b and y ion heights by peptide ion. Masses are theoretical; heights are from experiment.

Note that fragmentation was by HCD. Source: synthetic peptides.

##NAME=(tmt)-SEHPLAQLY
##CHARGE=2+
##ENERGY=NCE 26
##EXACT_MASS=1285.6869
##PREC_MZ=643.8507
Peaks
[992.5363, 5] b7 / [864.4777, 14] b6 / [793.4406, 13] b5 /
[704.3978, 8] y6 / [680.3565, 1] b4 / [583.3038, 29] b3 /
[553.3138, 41] b8++ / [496.7718, 100] b7++ / [494.2609, 2] y4 /
[446.2448, 3] b2 / [432.7425, 26] b6++ / [423.2238, 2] y3 /
[397.2239, 12] b5++ / [340.6819, 3] b4++ / [295.1652, 4] y2 /
[182.0812, 3] y1

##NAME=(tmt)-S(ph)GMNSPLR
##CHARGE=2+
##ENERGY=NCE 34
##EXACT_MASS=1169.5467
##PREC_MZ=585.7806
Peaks
[996.4423, 10] b7 / [786.3055, 13] b5 / [774.3927, 34] y7 /
[717.3712, 6] y6 / [699.2734, 13] b4 / [472.2878, 19] y4 /
[397.1686, 18] b1 / [385.2558, 26] y3 / [288.2030, 7] y2 /
[175.1190, 100] y1

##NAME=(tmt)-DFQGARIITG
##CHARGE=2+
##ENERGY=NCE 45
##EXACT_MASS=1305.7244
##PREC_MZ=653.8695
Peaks
[962.5418, 37] y9 / [815.4734, 6] y8 / [748.3827, 30] b5 /
[687.4148, 11] y7 / [677.3456, 48] b4 / [630.3933, 3] y6 /
[620.3242, 43] b3 / [565.8296, 2] b8++ / [559.3562, 5] y5 /
[509.2876, 26] b7++ / [492.2656, 44] b2 / [452.7455, 43] b6++ /
[345.1971, 100] b1 / [290.1711, 2] y3 / [177.0870, 31] y2

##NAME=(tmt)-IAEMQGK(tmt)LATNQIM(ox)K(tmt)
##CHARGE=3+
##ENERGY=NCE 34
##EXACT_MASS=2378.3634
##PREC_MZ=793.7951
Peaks
[1050.5815, 10] y7 / [1019.0655, 20] y14++ / [1002.5547, 10] b14++ /
[979.5444, 20] y6 / [929.0370, 30] b13++ / [919.0256, 10] y12++ /
[878.4967, 10] y5 / [872.4950, 90] b12++ / [853.5054, 10] y11++ /
[808.4658, 50] b11++ / [802.4330, 30] b5 / [789.4761, 40] y10++ /
[764.4538, 10] y4 / [751.4443, 50] b10++ / [700.9204, 80] b9++ /
[674.3745, 20] b4 / [665.4019, 90] b8++ / [636.3952, 20] y3 /
[608.8599, 80] b7++ / [543.3340, 60] b3 / [523.3112, 30] y2 /
[414.2914, 40] b2 / [376.2757, 70] y1 / [343.2543, 100] b1

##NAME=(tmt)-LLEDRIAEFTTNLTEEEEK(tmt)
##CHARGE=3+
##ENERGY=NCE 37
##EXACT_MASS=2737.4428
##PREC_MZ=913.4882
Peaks
[1220.6207, 10] y8 / [1169.6727, 10] b8 / [1117.5731, 6] b17++ /
[1106.5779, 13] y7 / [1053.0519, 10] b16++ / [1020.0284, 10] y15++ /
[993.4938, 55] y6 / [988.5305, 13] b15++ / [924.0092, 13] b14++ /
[892.4461, 35] y5 / [873.4854, 29] b13++ / [816.9434, 84] b12++ /
[763.4035, 42] y4 / [759.9219, 13] b11++ / [709.3981, 19] b10++ /
[700.4079, 35] b4 / [658.8742, 10] b9++ / [634.3609, 39] y3 /
[585.3400, 29] b8++ / [505.3183, 48] y2 / [456.3383, 19] b2 /
[428.7581, 23] b5++ / [376.2757, 100] y1 / [343.2543, 35] b1

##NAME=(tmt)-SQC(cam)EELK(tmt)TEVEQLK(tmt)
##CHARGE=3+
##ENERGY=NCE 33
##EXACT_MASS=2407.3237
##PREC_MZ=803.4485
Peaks
[1791.9199, 3] b11 / [1075.6196, 36] y7 / [1046.5717, 10] y13++ /
[1017.0349, 33] b13++ / [982.5424, 14] y12++ / [976.4607, 20] b6 /
[974.5720, 17] y6 / [960.4929, 55] b12++ / [902.5270, 8] y11++ /
[896.4636, 38] b11++ / [863.3766, 38] b5 / [845.5294, 38] y5 /
[838.0057, 19] y10++ / [831.9423, 32] b10++ / [782.4081, 100] b9++ /
[773.4844, 43] y9++ / [746.4610, 41] y4 / [734.3340, 17] b4 /
[717.8868, 16] b8++ / [716.9424, 19] y8++ / [667.3629, 50] b7++ /
[617.4184, 41] y3 / [605.2914, 7] b3 / [489.3598, 32] y2 /
[445.2608, 19] b2 / [376.2757, 76] y1 / [317.2022, 22] b1

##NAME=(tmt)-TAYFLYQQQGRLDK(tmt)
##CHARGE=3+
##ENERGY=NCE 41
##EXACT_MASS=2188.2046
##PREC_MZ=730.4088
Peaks
[1116.5928, 6] b7 / [988.5341, 12] b6 / [930.0043, 9] y13++ /
[907.4753, 12] b13++ / [825.4708, 47] b5 / [812.9540, 11] y11++ /
[739.4199, 8] y10++ / [712.3867, 75] b4 / [682.8778, 6] y9++ /
[604.3867, 17] y3 / [601.3462, 6] y8++ / [565.3184, 54] b3 /
[537.3169, 20] y7++ / [491.3027, 12] y2 / [402.2550, 41] b2 /
[376.2757, 100] y1 / [331.2179, 31] b1

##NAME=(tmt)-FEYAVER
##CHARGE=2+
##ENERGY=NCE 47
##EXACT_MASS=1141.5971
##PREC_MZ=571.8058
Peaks
[839.4501, 2] b5 / [766.3730, 7] y6 / [740.3817, 33] b4 /
[669.3445, 63] b3 / [637.3304, 19] y5 / [506.2812, 93] b2 /
[474.2671, 8] y4 / [403.2299, 6] y3 / [377.2386, 27] b1 /
[304.1616, 11] y2 / [175.1190, 100] y1

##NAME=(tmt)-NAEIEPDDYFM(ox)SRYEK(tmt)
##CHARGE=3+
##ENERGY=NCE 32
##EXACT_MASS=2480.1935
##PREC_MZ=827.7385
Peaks
[1423.6578, 5] b10 / [1276.5895, 12] b9 / [1113.5261, 61] b8 /
[1069.5011, 7] y15++ / [1053.4698, 2] b15++ / [1033.9825, 5] y14++ /
[998.4992, 33] b7 / [969.4612, 9] y13++ / [912.9193, 6] y12++ /
[911.5148, 4] y5 / [907.4169, 1] b13++ / [883.4723, 1] b6 /
[848.3979, 27] y11++ / [786.4195, 100] b5 / [742.3581, 28] y9++ /
[684.8446, 51] y8++ / [668.3817, 25] y3 / [657.3769, 44] b4 /
[603.3129, 2] y7++ / [544.2928, 65] b3 / [529.7787, 1] y6++ /
[505.3183, 14] y2 / [456.2610, 13] y5++ / [415.2502, 22] b2 /
[412.7450, 15] y4++ / [376.2757, 32] y1 / [344.2131, 35] b1

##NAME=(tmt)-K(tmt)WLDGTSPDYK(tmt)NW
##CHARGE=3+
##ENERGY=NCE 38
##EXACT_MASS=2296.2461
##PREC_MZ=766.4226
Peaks
[1458.7993, 2] b9 / [1411.6691, 2] y10 / [1296.6422, 8] y9 /
[1246.7196, 3] b7 / [1159.6876, 3] b6 / [1138.5730, 5] y7 /
[1058.6399, 3] b5 / [1051.5410, 17] y6 / [1001.6184, 12] b4 /
[954.4882, 6] y5 / [886.5915, 3] b3 / [839.4613, 21] y4 /
[811.4349, 2] b10++ / [773.5074, 5] b2 / [729.9033, 19] b9++ /
[676.3979, 11] y3 / [623.8635, 14] b7++ / [587.4281, 14] b1 /
[580.3474, 19] b6++ / [529.8236, 16] b5++ / [526.2742, 6] y6++ /
[501.3128, 100] b4++ / [443.7994, 19] b3++ / [387.2574, 29] b2++ /
[319.1401, 4] y2 / [294.2177, 23] b1++ / [205.0972, 4] y1

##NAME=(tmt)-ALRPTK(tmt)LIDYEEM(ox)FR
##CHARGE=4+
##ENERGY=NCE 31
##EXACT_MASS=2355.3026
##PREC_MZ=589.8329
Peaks
[1005.3982, 3] y7 / [944.5508, 2] b12++ / [893.9660, 3] y12++ /
[890.3713, 12] y6 / [728.0709, 5] b14+++ / [727.3079, 2] y5 /
[679.0481, 10] b13+++ / [630.0363, 19] b12+++ / [598.2654, 6] y4 /
[587.0222, 15] b11+++ / [544.0079, 5] b10+++ / [489.6535, 100] b9+++ /
[469.2228, 2] y3 / [451.3112, 4] b8+++ / [414.2914, 2] b2 /
[413.6165, 2] b7+++ / [375.9218, 2] b6+++ / [322.1874, 3] y2 /
[301.2073, 1] b1 / [285.6999, 13] b3++ / [235.1150, 1] y3++ /
[175.1190, 12] y1

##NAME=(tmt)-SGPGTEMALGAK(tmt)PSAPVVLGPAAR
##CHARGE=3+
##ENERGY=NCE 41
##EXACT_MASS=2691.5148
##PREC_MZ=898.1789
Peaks
[1804.1006, 2] y17 / [1619.9795, 9] y15 / [1562.9580, 3] y14 /
[1558.8663, 2] b12 / [1491.9209, 4] y13 / [1259.7089, 2] b23++ /
[1201.6084, 13] b11 / [1134.6630, 100] y12 / [1130.5713, 15] b10 /
[1073.5498, 18] b9 / [1055.0925, 4] b18++ / [1037.6102, 11] y11 /
[1005.5583, 9] b17++ / [968.0742, 2] y18++ / [960.4658, 35] b8 /
[950.5782, 12] y10 / [907.4977, 16] b15++ / [889.4287, 35] b7 /
[879.5411, 40] y9 / [871.9792, 10] b14++ / [867.0354, 4] y16++ /
[810.4933, 10] y15++ / [782.4883, 7] y8 / [781.9826, 3] y14++ /
[779.9368, 35] b12++ / [758.3882, 55] b6 / [746.4641, 9] y13++ /
[683.4199, 13] y7 / [629.3456, 17] b5 / [584.3515, 18] y6 /
[528.2979, 11] b4 / [471.2674, 31] y5 / [414.2459, 12] y4 /
[374.2237, 28] b2 / [317.2022, 37] b1 / [246.1561, 5] y2 /
[175.1190, 47] y1

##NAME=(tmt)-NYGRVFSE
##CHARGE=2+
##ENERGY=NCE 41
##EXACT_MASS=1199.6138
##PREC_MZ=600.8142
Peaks
[857.4152, 41] y7 / [720.3990, 3] b4 / [694.3519, 28] y6 /
[637.3304, 14] y5 / [564.2979, 83] b3 / [527.2876, 21] b7++ /
[507.2765, 90] b2 / [483.7716, 14] b6++ / [410.2374, 10] b5++ /
[382.1609, 10] y3 / [360.7032, 100] b4++ / [344.2131, 93] b1 /
[235.0925, 59] y2 / [148.0604, 38] y1